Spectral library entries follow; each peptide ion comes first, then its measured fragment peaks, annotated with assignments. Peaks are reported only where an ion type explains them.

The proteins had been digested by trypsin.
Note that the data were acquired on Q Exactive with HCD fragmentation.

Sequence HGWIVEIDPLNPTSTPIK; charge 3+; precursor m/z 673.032
[110.071,155] H immonium
[129.102,79] y1-H2O
[130.086,71] y1-NH3
[147.113,194] y1
[171.113,59] int(PT-CO)
[183.149,525] int(PL-CO)
[185.092,66] int(DP-CO)
[195.088,199] b2
[199.107,83] int(PT)
[211.144,276] int(PL)
[213.087,59] int(DP)
[229.118,240] int(VE)
[244.108,56] int(GW)
[325.186,387] int(PLN)
[357.192,77] int(GWI)
[357.248,538] y3
[361.684,47] b6++
[363.156,96] b3-H2O
[372.218,238] y7++
[381.166,403] b3
[387.185,51] int(PTST)
[440.215,64] int(DPLN)
[457.229,52] int(VEID)
[458.298,98] y4
[466.259,117] a4
[494.250,555] b4
[534.305,94] y10++
[545.328,138] y5
[565.323,73] a5
[593.319,486] b5
[646.375,144] y6
[694.362,91] a6
[704.349,47] b6-H2O
[722.361,731] b6
[725.417,82] y7-H2O
[743.428,999] y7
[817.436,54] b7-H2O
[835.444,167] b7
[840.450,49] y8-NH3
[857.471,576] y8
[932.461,169] b8-H2O
[950.470,806] b8
[970.555,102] y9
[1067.608,260] y10
[1160.602,54] b10
[1182.632,50] y11
Confidence: secure

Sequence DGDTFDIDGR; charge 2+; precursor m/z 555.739
[120.081,192] F immonium
[145.060,183] a2
[158.093,84] y1-NH3
[173.055,419] b2
[175.119,210] y1
[189.087,80] int(DT-CO)
[199.070,51] int(DT-H2O)
[215.113,41] y2-NH3
[217.081,188] int(DT)
[221.128,137] int(TF-CO)
[231.113,36] int(TF-H2O)
[232.140,999] y2
[249.122,55] int(TF)
[256.093,34] int(GDT-H2O)
[263.102,58] int(FD)
[270.072,95] b3-H2O
[274.103,55] int(GDT)
[288.082,316] b3
[330.142,60] y3-NH3
[347.167,266] y3
[364.148,53] int(DTF)
[371.119,165] b4-H2O
[389.128,149] b4
[460.250,454] y4
[460.708,36] y8-H2O++
[558.252,48] y5-NH3
[575.277,801] y5
[722.345,681] y6
[805.374,35] y7-H2O
[823.391,323] y7
[938.413,80] y8
Confidence: secure